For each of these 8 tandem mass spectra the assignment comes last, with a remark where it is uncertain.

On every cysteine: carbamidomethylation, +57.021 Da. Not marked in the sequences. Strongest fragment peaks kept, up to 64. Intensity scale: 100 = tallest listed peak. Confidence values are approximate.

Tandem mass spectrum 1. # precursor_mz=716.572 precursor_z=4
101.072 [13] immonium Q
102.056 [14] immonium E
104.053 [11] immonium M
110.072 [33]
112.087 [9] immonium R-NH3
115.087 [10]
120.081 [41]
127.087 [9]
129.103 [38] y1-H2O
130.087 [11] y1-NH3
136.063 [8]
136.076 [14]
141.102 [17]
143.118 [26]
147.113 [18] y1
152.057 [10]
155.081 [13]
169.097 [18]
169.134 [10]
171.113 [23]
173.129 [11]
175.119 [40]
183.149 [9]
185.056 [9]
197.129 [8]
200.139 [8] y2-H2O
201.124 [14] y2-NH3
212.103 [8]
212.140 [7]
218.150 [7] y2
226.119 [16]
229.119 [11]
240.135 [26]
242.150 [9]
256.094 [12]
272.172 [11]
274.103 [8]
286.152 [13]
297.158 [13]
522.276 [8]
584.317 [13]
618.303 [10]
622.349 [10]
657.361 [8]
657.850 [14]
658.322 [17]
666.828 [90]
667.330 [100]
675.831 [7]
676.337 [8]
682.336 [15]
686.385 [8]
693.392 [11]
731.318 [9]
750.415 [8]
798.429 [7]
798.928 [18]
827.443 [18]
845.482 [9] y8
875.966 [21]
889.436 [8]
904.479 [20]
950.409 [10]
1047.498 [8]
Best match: RASS[+79.9663]S[+79.9663]ANGVMNINDLEAQGTDLQIAK, probability 20% or RAS[+79.9663]SS[+79.9663]ANGVMNINDLEAQGTDLQIAK, probability 20% or RAS[+79.9663]S[+79.9663]SANGVMNINDLEAQGTDLQIAK, probability 15%
The fragments leave the site open.

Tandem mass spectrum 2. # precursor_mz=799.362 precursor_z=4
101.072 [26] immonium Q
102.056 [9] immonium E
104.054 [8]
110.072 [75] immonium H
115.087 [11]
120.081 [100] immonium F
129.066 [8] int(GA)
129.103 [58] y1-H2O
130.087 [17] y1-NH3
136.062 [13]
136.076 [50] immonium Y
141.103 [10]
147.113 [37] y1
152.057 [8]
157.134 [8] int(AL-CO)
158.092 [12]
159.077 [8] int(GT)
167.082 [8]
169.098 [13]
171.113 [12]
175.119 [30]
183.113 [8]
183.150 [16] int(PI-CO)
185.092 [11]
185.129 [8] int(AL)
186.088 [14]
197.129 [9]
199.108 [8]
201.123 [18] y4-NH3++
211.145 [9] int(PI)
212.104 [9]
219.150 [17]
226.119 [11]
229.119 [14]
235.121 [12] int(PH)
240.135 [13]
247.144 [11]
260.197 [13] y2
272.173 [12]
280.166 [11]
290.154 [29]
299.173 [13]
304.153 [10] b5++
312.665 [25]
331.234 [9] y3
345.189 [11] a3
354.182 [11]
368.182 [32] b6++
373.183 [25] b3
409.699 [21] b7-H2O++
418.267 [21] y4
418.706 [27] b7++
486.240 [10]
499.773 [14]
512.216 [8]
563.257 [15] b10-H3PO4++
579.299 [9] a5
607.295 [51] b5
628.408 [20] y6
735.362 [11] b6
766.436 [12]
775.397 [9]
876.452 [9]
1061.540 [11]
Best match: SREPHQTYGS[+79.9663]LSTFHGTGAFGTS[+79.9663]PISALK, probability 25% or SREPHQTYGS[+79.9663]LSTFHGTGAFGT[+79.9663]SPISALK, probability 10% or SREPHQT[+79.9663]YGSLSTFHGTGAFGTS[+79.9663]PISALK, probability 10% or SREPHQTYGS[+79.9663]LS[+79.9663]TFHGTGAFGTSPISALK, probability 5%
The fragments leave the site open.

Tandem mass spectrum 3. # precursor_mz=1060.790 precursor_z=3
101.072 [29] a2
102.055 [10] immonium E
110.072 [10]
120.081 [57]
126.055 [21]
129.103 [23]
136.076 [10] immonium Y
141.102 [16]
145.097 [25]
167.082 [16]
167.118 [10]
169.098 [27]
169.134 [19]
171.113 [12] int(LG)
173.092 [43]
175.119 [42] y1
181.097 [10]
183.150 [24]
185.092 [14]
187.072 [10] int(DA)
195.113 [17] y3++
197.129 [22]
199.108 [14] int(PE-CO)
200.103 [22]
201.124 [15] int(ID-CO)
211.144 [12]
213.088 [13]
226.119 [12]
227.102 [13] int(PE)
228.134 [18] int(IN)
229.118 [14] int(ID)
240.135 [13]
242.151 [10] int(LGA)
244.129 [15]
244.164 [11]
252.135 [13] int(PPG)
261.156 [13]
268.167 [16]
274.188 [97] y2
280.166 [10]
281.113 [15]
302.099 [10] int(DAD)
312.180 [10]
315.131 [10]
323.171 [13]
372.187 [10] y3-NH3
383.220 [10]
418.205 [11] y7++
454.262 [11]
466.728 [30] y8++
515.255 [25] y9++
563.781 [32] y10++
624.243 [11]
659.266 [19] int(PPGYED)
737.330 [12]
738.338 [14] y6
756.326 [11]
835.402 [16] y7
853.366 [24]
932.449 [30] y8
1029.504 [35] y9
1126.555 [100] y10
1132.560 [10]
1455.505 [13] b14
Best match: AGSS[+79.9663]PEMIDADDADLGAINMPPPPGYEDVR, probability 70% or AGS[+79.9663]SPEMIDADDADLGAINMPPPPGYEDVR, probability 20%
The fragments leave the site open.

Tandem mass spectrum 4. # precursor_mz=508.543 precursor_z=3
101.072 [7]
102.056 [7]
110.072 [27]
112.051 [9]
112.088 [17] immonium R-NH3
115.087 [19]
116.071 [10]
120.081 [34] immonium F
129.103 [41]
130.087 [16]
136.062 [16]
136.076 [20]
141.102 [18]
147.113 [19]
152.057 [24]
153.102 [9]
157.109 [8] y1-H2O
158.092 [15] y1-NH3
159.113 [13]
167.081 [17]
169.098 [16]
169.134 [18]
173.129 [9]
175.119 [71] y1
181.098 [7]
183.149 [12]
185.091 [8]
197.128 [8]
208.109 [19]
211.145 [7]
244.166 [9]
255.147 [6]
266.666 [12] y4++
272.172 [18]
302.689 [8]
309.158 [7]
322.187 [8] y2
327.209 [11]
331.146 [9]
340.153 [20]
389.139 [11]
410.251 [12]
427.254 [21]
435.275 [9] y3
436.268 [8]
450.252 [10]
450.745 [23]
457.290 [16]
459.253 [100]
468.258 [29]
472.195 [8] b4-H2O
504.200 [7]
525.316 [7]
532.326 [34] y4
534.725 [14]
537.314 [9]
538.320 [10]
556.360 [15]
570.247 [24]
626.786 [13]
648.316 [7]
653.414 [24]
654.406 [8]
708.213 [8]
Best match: RMSDS[+79.9663]S[+79.9663]PAPLFR, probability 45% or RMS[+79.9663]DSS[+79.9663]PAPLFR, probability 35% or RMS[+79.9663]DS[+79.9663]SPAPLFR, probability 10%
The fragments leave the site open.

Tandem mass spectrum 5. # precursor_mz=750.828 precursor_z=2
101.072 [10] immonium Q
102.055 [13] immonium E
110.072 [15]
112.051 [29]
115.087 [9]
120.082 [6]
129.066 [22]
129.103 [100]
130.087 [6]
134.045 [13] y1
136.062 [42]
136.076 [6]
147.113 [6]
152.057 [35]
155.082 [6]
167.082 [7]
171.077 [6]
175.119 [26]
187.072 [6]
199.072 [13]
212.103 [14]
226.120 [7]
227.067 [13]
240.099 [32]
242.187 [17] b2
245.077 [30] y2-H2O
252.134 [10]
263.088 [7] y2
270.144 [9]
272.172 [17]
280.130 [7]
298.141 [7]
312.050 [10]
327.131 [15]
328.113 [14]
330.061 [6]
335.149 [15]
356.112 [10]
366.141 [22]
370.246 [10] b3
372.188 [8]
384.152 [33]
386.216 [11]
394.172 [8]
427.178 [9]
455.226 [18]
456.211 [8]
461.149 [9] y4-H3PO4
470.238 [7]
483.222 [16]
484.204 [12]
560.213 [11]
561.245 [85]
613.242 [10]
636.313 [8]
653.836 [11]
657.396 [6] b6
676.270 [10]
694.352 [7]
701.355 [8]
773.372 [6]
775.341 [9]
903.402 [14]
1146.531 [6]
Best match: LKQSSIGEVS[+79.9663]EED, probability 90%
Intensity explained: 12%
Order not shown by the fragments: L1-K2, S4-I6, G7-E11

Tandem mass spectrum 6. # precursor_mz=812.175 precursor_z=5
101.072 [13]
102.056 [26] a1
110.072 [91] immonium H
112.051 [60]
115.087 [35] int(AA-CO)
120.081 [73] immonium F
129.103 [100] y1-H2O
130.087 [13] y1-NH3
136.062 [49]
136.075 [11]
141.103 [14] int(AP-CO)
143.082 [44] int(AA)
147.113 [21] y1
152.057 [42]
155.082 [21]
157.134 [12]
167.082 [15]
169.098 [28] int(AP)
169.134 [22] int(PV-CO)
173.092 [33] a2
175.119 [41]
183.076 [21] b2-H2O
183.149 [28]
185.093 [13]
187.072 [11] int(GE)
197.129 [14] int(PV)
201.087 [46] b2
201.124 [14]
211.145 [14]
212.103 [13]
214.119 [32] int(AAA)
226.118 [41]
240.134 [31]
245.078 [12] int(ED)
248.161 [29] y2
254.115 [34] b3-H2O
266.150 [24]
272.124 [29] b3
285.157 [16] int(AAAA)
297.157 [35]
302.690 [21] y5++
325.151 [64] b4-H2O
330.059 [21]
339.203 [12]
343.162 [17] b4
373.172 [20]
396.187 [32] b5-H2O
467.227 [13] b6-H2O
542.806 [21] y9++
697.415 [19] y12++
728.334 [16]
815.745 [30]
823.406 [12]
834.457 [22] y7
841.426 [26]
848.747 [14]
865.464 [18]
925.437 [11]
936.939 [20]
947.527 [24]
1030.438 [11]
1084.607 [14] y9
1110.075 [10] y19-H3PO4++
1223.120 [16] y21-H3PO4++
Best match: EAAAAAAAEKGEEDEAPES[+79.9663]EDVHFEPVIHLTEKVETK, probability 90%
Intensity explained: 58%
Order not shown by the fragments: E1-A2, A5-E25, P26-I28, H29-L30, T31-E32, K33-E35

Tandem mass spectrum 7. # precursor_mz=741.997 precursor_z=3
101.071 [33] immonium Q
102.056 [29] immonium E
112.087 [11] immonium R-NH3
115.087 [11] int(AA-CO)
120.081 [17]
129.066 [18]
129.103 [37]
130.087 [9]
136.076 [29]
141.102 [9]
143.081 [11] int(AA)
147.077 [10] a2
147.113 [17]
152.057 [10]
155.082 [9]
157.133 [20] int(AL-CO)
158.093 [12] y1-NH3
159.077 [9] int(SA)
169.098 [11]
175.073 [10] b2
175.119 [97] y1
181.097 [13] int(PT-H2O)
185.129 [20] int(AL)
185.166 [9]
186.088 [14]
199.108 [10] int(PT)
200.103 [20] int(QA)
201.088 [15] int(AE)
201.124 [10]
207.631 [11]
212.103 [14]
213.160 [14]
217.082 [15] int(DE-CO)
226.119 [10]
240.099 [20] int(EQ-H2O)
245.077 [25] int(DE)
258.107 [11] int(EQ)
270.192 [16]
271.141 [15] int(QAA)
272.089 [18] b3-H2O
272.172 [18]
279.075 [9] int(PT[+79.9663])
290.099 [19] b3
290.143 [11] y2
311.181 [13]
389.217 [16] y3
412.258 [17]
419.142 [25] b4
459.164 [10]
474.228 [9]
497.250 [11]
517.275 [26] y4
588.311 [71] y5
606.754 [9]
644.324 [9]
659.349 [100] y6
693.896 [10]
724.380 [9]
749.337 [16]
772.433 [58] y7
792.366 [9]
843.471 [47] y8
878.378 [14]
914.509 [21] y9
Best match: SSDEPT[+79.9663]PTSAEQAALAAQVDR, probability 60% or SSDEPTPTS[+79.9663]AEQAALAAQVDR, probability 25% or SSDEPTPT[+79.9663]SAEQAALAAQVDR, probability 10%
The fragments leave the site open.

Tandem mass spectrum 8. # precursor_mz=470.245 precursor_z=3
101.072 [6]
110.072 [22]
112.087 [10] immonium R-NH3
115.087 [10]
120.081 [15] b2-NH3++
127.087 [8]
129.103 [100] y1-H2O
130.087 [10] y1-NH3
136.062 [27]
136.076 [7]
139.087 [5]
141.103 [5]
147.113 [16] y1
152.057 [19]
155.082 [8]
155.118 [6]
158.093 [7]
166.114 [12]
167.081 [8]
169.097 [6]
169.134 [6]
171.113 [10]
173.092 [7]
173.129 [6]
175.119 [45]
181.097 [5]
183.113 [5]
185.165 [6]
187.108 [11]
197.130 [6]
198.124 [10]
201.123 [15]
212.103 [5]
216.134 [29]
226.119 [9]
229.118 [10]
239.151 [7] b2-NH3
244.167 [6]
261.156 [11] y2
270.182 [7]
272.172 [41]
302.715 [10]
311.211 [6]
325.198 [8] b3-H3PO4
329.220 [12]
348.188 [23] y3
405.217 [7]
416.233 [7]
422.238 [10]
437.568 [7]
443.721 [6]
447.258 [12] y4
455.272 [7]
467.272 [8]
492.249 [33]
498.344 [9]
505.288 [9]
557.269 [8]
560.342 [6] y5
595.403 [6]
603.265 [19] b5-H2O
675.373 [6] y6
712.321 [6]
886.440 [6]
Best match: VRS[+79.9663]PTLDLVSNK, probability 98%
Intensity explained: 30%
Order not shown by the fragments: V1-L6

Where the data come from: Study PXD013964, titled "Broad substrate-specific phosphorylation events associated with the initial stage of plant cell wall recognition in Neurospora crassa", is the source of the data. Organism(s): Neurospora crassa. The proteins had been digested by trypsin. Spectra were acquired on Q Exactive.